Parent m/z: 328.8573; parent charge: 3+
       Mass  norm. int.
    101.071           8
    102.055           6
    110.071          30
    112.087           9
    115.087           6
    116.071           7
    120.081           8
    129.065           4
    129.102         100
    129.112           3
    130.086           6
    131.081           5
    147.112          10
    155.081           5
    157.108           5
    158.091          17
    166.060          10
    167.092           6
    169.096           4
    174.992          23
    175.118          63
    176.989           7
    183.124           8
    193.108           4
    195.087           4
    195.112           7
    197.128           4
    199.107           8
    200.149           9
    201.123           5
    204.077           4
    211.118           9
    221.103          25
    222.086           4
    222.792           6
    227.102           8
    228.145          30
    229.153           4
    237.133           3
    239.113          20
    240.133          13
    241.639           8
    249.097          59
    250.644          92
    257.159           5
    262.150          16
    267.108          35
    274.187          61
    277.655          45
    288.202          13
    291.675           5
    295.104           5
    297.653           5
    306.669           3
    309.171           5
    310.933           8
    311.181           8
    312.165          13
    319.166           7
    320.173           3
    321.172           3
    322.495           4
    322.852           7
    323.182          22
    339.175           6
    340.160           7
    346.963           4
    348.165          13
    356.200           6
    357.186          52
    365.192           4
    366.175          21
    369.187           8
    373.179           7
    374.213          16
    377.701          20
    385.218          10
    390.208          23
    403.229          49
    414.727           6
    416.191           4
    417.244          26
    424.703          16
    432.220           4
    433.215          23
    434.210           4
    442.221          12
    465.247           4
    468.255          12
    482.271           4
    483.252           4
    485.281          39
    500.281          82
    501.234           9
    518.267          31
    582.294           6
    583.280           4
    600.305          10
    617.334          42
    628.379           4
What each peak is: 102.055 imm. E; 112.087 imm. R-NH3; 129.112 a1; 157.108 y1-H2O; 158.091 y1-NH3; 175.118 y1; 200.149 a2; 211.118 b2-NH3; 228.145 b2; 241.639 y4-H2O++; 250.644 y4++; 257.159 y2-NH3; 274.187 y2; 322.852 prec-H2O+++; 323.182 prec-NH3+++; 339.175 b3-H2O; 340.160 b3-NH3; 357.186 b3; 385.218 y3-H2O; 403.229 y3; 414.727 y7++; 468.255 b4-NH3; 482.271 y4-H2O; 483.252 y4-NH3; 485.281 b4; 500.281 y4; 628.379 y5
ID: RAEKPEVR (confidence 0.99)
Mods: none; Molecular formula: C41H73N15O13; Mass error: -1.2 ppm; Neutral mass: 983.550 Da; Order not shown by the fragments: none
Further peaks fit a co-eluting peptide: VEHVQQSR [z=3] - 262.150 y2; 366.175 b3; 390.208 y3; 465.247 b4; 518.267 y4; 617.334 y5

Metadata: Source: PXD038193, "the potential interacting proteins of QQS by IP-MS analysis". The sample originates from Arabidopsis thaliana. Anthers at flower stages 12-15 were collected; proteins were immunoprecipitated via the FLAG or GFP tag and analysed by LC-MS/MS on an LTQ instrument. Recorded for this sample: material: anthers; time: flower stage 12-15; genotype: QQS overexpression (35S:QQS-GFP); extract: anti-GFP immunoprecipitation. The protease here was trypsin. The mass spectrometer used was LTQ, with HCD as the fragmentation method.